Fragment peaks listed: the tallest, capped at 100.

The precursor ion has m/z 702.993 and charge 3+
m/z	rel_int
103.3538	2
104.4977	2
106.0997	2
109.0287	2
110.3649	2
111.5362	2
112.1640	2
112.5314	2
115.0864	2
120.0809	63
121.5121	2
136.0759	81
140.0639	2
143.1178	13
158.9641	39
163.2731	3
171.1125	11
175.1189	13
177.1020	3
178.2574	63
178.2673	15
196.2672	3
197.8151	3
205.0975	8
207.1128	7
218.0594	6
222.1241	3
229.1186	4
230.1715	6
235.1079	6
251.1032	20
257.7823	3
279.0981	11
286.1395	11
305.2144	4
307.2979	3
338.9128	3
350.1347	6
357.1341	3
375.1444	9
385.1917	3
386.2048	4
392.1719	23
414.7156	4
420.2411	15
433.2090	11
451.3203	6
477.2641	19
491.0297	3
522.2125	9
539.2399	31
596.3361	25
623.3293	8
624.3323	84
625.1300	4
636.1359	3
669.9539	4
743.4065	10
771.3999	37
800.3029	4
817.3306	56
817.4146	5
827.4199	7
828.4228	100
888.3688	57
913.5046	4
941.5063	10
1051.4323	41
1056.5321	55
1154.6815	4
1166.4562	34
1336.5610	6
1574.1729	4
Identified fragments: 175.12 is y1+; 392.17 is y3+; 539.24 is y4+; 817.33 is y6+; 888.37 is y7+; 1051.43 is y8+; 1166.46 is y9+; 1336.56 is y11+; 420.24 is b1+; 477.26 is b2+; 624.33 is b3+; 771.40 is b4+; 828.42 is b5+; 941.51 is b6+; 1056.53 is b7+; 375.14 is y3-NH3+; 522.21 is y4-NH3+; 800.30 is y6-NH3+; 596.34 is a3+; 743.41 is a4+; 143.12 is int. GL-CO; 171.11 is int. GL; 177.10 is int. GF-CO; 205.10 is int. GF; 207.11 is int. YA-CO; 218.06 is int. GC(+57.02); 229.12 is int. LD; 235.11 is int. YA; 251.10 is int. DY-CO; 279.10 is int. DY; 286.14 is int. GLD; 350.13 is int. DYA; 433.21 is int. FGLD; 120.08 is F immonium; 136.08 is Y immonium; 305.21 is cleaved tag
Peptide call: (+304.21)-DGFFGLDYADYFGC(+57.02)R
Match probability: 99%
Alternative assignments: n/a
Modified residues: a TMTpro tag on the N-terminus and carbamidomethylation on C14
Calculated mass: 2105.9478 Da
Bond coverage: 12 of 14
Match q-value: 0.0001
Taxon: Mus musculus
Precursor neutral mass: 2105.957 Da
Order not shown by the fragments: D10-Y11, G13-C14

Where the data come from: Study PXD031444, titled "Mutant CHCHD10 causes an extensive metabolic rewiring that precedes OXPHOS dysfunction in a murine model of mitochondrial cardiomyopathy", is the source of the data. The material is from Mus musculus. Sample details: material: heart. Digestion enzyme: trypsin. Run on Orbitrap Fusion Lumos, fragmented with HCD.